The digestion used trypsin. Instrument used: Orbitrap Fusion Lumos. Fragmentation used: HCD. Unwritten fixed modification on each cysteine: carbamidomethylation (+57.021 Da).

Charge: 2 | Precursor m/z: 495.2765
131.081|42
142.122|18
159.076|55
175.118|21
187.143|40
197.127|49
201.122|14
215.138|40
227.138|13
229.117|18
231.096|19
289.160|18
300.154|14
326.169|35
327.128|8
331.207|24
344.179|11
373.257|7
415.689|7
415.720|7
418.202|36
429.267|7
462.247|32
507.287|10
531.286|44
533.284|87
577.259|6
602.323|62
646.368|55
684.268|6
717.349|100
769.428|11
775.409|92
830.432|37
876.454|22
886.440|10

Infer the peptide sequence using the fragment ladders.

In neutral form, the 2+ precursor at m/z 495.2765 has a mass of 988.538 Da.

Beginning at water plus a proton (19.018), read the y ions from the C-terminus:
y1 175.118: +156.100 = R
y ion 331.207: +156.089 = a gap, perhaps R, or G + V
y ion 462.247: +131.040 = M
y ion 533.284: +71.037 = A
y ion 646.368: +113.084 = L/I
y ion 775.409: +129.041 = E
y ion 876.454: +101.045 = T
Final y -> MH+: 113.09 = L/I

Reading the b ions from the N-terminus, with a proton (1.007) as the start:
b2 215.138: +214.131 = a gap, perhaps L/I + T
b3 344.179: +129.041 = E

Reading, N- to C-terminus: LTELAM[gap 156.089]R (unresolved stretches are given as masses). Any L could be I.

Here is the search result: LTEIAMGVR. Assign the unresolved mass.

156.089 Da is GV, whose residues add up to 156.090.
Calculated mass 988.538 Da; observed 988.538 Da.

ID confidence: almost certain, 99%
Fragment ions: y1 = 175.12 | y3 = 331.21 | y4 = 462.25 | y5 = 533.28 | y6 = 646.37 | y7 = 775.41 | y8 = 876.45 | b2 = 215.14 | b3 = 344.18 | b2-H2O = 197.13 | b3-H2O = 326.17 | a2 = 187.14 | internal-TE = 231.10
Probably co-isolated: SALDALENR/2 at m/z 494.76, with b2 = 159.08 | y2 = 289.16 | y3 = 418.20 | y4 = 531.29 | y5 = 602.32 | y6 = 717.35 | y7 = 830.43